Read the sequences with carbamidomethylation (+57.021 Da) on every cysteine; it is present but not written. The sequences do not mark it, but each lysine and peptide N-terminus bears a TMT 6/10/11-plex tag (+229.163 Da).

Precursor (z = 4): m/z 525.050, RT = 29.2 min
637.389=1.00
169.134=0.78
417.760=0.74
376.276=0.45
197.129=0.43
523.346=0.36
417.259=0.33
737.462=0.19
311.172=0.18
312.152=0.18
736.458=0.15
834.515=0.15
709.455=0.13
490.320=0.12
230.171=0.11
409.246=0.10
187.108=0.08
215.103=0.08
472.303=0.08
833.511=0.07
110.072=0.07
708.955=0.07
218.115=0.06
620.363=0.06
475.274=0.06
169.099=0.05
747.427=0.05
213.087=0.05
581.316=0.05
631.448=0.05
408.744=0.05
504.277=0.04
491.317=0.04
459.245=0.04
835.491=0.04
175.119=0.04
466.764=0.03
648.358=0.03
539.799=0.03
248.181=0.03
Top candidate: NDVLAHQATVETVNK
Certainty: probable, 90%
Elemental formula: C85[13C]8H155N23[15N]2O29; Share of listed intensity explained: 14%; Backbone bonds with an ion: 5 of 14
Peak annotations:
110.072,Imm-H
230.171,tag ion
376.276,y(1)
459.245,b(2)
490.320,y(2)
504.277,b(7)++
539.799,b(8)++
581.316,b(9)-H2O++

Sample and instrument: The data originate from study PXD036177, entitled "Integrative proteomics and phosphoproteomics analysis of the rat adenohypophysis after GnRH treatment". Organism of origin: Rattus norvegicus. Sample details: material: adenohypophysis; multiplexed conditions: negative control and GnRH (gonadorelin) treated. Enzyme: trypsin. Instrument: Q Exactive HF, HCD.